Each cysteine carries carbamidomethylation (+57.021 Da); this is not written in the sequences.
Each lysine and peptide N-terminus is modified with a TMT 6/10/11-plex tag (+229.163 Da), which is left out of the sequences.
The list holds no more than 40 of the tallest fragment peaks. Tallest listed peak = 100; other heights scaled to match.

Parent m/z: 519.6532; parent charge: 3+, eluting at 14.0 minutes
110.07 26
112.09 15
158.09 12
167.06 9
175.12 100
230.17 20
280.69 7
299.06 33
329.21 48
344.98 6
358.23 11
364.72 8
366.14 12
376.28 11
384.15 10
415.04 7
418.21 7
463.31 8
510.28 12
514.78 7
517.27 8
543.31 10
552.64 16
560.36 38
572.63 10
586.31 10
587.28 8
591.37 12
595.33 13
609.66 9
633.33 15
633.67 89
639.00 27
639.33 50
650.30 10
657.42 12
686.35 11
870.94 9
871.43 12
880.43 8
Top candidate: IHVLHHGTGK (0.90)
Modified residues: only the fixed ones
Monoisotopic mass: 1555.9353 Da
Backbone bonds with an ion: 3 of 9
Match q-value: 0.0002
Protein: Ubiquitin carboxyl-terminal hydrolase 39 (Usp39, A6IAA2)
Species: Rattus norvegicus
Measured neutral mass: 1555.938 Da
Interpreted peaks:
y1 376.28
y4 591.37
y5++ 364.72
imm(H) 110.07
cleaved tag 230.17

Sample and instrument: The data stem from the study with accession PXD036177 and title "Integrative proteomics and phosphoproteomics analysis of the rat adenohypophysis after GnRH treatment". The sample analysed here came from Rattus norvegicus. Recorded for this sample: material: adenohypophysis; multiplexed conditions: negative control and GnRH (gonadorelin) treated. The proteins underwent trypsin digestion. Spectra were recorded on Q Exactive HF using HCD fragmentation.